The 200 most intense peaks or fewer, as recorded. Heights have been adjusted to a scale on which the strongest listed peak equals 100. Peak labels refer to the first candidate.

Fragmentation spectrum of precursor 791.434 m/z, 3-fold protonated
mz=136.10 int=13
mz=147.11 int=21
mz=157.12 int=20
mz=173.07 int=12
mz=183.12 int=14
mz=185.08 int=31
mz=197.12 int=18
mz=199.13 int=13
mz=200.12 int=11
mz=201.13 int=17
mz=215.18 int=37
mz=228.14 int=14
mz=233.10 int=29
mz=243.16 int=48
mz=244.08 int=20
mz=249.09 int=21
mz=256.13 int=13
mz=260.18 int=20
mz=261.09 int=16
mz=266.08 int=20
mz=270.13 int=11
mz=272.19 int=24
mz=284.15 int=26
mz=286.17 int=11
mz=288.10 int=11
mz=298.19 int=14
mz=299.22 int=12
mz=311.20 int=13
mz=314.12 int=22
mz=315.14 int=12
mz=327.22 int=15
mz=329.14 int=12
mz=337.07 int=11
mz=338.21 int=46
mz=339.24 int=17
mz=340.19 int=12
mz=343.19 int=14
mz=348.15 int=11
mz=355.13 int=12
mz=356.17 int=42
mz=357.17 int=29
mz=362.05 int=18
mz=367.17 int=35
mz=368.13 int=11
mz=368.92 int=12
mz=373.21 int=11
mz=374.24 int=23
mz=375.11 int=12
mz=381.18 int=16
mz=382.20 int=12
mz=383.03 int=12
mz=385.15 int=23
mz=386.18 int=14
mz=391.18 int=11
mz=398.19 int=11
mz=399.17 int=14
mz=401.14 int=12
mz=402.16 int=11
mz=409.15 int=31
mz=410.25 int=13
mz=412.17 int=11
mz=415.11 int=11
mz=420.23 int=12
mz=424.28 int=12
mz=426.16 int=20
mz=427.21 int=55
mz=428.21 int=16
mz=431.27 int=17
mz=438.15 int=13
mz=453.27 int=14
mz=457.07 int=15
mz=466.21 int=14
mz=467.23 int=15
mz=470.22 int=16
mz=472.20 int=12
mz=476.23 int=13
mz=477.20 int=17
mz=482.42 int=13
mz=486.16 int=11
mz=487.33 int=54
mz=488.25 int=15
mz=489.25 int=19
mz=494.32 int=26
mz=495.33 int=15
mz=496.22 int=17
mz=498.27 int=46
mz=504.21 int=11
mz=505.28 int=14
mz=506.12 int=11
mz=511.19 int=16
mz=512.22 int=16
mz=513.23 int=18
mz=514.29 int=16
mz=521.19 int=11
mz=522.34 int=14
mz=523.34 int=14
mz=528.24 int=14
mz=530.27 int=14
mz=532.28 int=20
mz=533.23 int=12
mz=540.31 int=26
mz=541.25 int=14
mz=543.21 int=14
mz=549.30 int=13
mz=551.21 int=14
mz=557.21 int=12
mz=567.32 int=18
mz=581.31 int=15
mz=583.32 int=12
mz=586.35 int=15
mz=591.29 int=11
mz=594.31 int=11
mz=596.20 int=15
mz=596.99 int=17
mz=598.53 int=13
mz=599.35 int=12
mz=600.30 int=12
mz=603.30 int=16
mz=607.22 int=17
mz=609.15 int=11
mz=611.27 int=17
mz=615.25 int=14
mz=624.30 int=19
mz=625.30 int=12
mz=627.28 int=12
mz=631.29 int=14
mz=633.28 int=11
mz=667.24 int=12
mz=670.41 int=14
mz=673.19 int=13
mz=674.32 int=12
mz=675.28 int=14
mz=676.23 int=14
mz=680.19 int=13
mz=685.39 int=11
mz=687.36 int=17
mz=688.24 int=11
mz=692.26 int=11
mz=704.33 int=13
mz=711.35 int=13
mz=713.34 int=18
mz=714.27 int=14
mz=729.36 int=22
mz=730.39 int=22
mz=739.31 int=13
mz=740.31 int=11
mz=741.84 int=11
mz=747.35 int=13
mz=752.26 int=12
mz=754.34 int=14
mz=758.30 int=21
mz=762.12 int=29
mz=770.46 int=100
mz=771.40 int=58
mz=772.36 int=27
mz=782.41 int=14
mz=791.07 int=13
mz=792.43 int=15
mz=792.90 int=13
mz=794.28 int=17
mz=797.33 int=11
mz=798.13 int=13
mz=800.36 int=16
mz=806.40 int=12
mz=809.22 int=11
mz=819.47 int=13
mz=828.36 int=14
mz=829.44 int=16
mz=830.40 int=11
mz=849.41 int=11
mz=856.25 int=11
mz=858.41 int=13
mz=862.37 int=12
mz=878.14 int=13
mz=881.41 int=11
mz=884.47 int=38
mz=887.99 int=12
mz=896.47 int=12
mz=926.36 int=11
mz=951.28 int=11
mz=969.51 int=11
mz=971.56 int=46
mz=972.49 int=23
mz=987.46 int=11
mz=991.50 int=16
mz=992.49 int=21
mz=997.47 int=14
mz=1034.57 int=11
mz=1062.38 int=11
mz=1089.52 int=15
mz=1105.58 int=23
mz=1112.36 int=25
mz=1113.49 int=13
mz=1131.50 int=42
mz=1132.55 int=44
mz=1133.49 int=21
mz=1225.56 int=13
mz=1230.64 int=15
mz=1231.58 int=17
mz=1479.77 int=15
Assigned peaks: 147.11 [y1]; 260.18 [y2]; 374.24 [y3]; 487.33 [y4]; 586.35 [y5]; 770.46 [y7]; 884.47 [y8]; 971.56 [y9]; 1131.50 [y10]; 1230.64 [y11]; 881.41 [y16^2]; 243.16 [b2]; 356.17 [b3]; 427.21 [b4]; 540.31 [b5]; 611.27 [b6]; 498.27 [b10^2]; 338.21 [b3-18]; 409.15 [b4-18]; 522.34 [b5-18]; 215.18 [a2]; 428.21 [b4 isotope]; 488.25 [y4 isotope]; 771.40 [y7 isotope]; 972.49 [y9 isotope]
Plausible peptides:
1) ELLAIAPSVTFVC[+57.0215]SNPSVLNLK, probability 0.99
Mods: carbamidomethylation on C13 | Intensity explained: 25% | Backbone bonds with an ion: 16 of 21 | Protein match: Flavin reductase-like, FMN-binding (Tery_0770, Q117X8) | Neutral mass: 2371.280 Da | Order not fixed by the main ion series: E1-L2, P7-T10, P16-S17

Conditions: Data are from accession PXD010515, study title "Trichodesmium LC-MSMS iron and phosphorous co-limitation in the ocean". Sample from Trichodesmium erythraeum IMS101. The sample: strain: IMS101. Protease used: trypsin. The spectra were recorded on Orbitrap Fusion. Fragment masses are of low resolution, good to about 0.5 m/z.